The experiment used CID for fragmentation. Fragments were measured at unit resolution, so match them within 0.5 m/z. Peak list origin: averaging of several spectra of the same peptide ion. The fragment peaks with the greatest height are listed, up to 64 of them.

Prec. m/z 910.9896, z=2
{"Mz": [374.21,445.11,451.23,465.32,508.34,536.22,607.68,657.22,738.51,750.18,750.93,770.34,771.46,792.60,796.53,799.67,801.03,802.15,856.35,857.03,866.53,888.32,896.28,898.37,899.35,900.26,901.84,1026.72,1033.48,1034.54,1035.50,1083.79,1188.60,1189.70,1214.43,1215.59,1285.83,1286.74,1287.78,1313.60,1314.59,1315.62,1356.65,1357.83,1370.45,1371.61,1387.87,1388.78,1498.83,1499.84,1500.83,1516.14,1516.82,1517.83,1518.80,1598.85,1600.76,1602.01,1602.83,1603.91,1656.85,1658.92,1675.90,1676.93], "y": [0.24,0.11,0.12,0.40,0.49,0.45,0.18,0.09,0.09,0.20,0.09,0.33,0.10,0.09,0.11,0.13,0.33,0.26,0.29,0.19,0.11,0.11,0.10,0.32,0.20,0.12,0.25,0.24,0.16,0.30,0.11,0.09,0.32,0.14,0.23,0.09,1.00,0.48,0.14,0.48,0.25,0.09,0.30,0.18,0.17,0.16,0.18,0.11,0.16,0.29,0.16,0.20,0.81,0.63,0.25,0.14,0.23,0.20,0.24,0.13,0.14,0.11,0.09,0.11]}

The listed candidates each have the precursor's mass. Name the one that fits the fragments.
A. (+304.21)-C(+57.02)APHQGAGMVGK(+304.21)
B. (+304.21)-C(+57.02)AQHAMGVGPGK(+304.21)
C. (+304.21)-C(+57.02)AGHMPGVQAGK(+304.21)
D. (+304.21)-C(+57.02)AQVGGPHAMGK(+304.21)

A. Match counts for b and y ions: 18 for A, 10 for B, 9 for C and 9 for D.

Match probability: 99%
Identified fragments:
| m/z | ion |
|---|---|
| 451.23 | y1 |
| 508.34 | y2 |
| 738.51 | y4 |
| 866.53 | y6 |
| 1188.60 | y9 |
| 1285.83 | y10 |
| 1356.65 | y11 |
| 465.32 | b1 |
| 536.22 | b2 |
| 770.34 | b4 |
| 898.37 | b5 |
| 1214.43 | b9 |
| 1313.60 | b10 |
| 1034.54 | y8-NH3 |
| 901.84 | precursor-H2O²⁺ |
| 771.46 | b4 iso1 |
| 899.35 | b5 iso1 |
| 1035.50 | y8-NH3 iso1 |
| 1189.70 | y9 iso1 |
| 1215.59 | b9 iso1 |
| 1286.74 | y10 iso1 |
| 1314.59 | b10 iso1 |
| 1357.83 | y11 iso1 |